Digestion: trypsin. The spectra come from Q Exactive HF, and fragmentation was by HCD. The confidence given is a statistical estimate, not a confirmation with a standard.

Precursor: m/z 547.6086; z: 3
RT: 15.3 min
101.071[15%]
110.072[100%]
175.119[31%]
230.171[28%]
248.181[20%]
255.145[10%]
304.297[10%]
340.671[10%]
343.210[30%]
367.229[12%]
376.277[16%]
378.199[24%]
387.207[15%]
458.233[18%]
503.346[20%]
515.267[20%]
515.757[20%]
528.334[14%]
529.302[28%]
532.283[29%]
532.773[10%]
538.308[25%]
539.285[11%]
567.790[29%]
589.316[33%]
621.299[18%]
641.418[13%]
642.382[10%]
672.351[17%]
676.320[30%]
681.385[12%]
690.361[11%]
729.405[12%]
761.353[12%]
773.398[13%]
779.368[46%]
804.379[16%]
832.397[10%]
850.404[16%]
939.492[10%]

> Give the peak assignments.
175.119 -> y1 +R, 343.210 -> y3 +AP, 458.233 -> y4 +D, 621.299 -> y5 +Y, 779.368 -> y7 +GT, 850.404 -> y8 +A, 532.283 -> b4, 589.316 -> b5 +G, 690.361 -> b6 +T, 255.145 -> y2-NH3, 761.353 -> y7-H2O, 832.397 -> y8-H2O, 672.351 -> b6-H2O, 773.398 -> b7-H2O, 230.171 -> intact tag

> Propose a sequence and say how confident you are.
(+229.16)-SGSAGTTAGTYDAPR (confidence 99%)

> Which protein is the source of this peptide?
Afadin (Afdn, O35889), residues 1756 to 1770; the same sequence is also encoded elsewhere (other genes: 1).

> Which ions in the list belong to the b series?
b4, b5 and b6.

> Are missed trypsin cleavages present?
The peptide contains none.